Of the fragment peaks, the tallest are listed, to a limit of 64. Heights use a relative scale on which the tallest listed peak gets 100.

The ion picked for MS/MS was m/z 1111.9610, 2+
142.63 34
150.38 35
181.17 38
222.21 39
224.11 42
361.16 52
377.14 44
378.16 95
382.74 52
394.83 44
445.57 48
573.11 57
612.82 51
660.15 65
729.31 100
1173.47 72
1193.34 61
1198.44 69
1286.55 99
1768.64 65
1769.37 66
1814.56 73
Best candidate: RSGPSDEGEEEIEDDTVTNGS
Assignment confidence: 60%
Next best: n/a
Labelled peaks: 729.31 [b7]; 1286.55 [b12]; 378.16 [y4]; 1173.47 [b11]

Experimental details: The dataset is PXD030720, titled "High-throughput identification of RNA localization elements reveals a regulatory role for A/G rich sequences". Derived from Mus musculus. Conditions of this sample: material: RNA pull-down eluate from differentiated neuronal cell lysate; extract: desthiobiotinylated RNA affinity purification. The protease used was trypsin. Run on Q Exactive HF. Fragments with a clear isotope pattern were recalculated as singly charged ions.